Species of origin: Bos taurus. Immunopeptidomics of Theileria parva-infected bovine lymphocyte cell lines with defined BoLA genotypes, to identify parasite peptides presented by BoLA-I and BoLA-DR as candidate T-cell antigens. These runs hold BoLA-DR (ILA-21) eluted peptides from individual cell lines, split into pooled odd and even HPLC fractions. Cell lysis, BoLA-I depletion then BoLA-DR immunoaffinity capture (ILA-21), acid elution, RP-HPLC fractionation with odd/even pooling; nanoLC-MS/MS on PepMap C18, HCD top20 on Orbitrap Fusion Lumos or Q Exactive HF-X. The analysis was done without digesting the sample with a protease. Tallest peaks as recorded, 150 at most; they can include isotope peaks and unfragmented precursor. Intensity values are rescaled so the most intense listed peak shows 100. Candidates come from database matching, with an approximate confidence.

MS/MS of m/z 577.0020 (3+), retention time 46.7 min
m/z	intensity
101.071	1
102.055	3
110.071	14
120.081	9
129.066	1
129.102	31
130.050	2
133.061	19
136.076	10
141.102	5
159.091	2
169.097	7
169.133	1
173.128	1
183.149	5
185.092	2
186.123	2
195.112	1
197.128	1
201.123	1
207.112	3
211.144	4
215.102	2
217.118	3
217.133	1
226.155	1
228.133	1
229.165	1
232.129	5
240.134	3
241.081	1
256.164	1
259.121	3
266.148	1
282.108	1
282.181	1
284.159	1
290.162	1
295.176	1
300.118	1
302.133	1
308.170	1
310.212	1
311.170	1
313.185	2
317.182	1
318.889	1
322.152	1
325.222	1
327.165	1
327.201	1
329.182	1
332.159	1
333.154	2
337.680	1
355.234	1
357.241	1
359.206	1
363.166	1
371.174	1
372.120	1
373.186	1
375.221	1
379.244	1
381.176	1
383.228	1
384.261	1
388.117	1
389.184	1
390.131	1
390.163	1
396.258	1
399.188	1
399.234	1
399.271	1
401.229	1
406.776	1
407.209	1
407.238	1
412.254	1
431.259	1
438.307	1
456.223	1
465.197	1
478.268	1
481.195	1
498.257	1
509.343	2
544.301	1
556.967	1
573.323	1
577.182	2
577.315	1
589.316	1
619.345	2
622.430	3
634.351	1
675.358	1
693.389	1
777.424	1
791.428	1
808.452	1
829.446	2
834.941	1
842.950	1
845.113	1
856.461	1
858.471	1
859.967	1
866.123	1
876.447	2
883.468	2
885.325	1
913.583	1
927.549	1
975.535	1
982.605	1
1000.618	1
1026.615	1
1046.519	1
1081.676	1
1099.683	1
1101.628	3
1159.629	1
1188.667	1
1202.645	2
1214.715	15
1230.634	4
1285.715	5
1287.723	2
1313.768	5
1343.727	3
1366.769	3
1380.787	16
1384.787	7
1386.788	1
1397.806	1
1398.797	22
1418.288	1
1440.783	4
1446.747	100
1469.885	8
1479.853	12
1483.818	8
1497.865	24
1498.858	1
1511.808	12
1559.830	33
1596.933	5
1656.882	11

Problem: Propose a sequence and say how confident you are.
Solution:
#1 IPVKALKYSVDPSVVN | 99%

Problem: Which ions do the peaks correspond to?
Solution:
133.061 y1
136.076 immonium Y
183.149 a2
211.144 b2
215.102 y2-NH3
232.129 y2
266.148 PSV-H2O internal
282.108 DPS-H2O internal
284.159 PSV internal
300.118 DPS internal
302.133 SVD internal
310.212 b3
313.185 y3-H2O
325.222 PVK internal
383.228 PSVV internal
396.258 PVKA internal
399.188 SVDP internal
438.307 b4
465.197 YSVD internal
478.268 KYSV internal
498.257 y5-NH3
509.343 b5
622.430 b6
808.452 y15²⁺
913.583 b8
982.605 b9-H2O
1000.618 b9
1081.676 b10-H2O
1099.683 b10
1202.645 y11-H2O
1214.715 b11
1380.787 b13-H2O
1398.797 b13
1479.853 b14-H2O
1497.865 b14
1498.858 b14 M+1
1596.933 b15

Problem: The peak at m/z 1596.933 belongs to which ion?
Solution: m/z 1596.933 = b15; the first 15 residues (IPVKALKYSVDPSVV), charge 1+.

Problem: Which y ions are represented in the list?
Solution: y1, y2 and y15.